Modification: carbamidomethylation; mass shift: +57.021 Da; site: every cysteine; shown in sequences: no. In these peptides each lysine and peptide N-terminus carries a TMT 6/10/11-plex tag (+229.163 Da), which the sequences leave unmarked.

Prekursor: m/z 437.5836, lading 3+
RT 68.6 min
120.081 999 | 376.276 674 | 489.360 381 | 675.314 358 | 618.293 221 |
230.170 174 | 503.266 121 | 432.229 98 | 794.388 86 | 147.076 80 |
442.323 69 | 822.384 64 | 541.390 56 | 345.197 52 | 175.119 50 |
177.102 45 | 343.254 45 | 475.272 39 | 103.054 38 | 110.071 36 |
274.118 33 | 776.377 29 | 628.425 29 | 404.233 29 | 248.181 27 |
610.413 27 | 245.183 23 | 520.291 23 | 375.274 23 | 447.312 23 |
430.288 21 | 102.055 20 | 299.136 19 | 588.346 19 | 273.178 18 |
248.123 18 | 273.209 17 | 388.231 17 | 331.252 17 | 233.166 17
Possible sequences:
* DSADGFLK 99%
PTMs: only the fixed ones; Formula: C53[13C]8H97N11[15N]2O18; Calculated monoisotopic mass: 1309.7284 Da; Precursor error: +0.5 ppm; Bond coverage: 7 of 7; From protein: Serotransferrin (TF, Q29443); Organism: Bos taurus; Stretches of unproven order: none
Annotated peaks: 376.276 y1, 489.360 y2, 245.183 y2^2, 345.197 b1, 432.229 b2, 503.266 b3, 618.293 b4, 675.314 b5, 822.384 b6, 404.233 a2, 475.272 a3, 794.388 a6, 120.081 F immonium, 230.170 cleaved tag

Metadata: The sample was obtained from Bos taurus. Sample details: material: serum; time: 12-24 h after calving; mixed groups: retained placenta and physiologic puerperium samples plus pooled internal standard. Proteins were proteolysed with trypsin. The mass spectrometer used for acquisition was Q Exactive.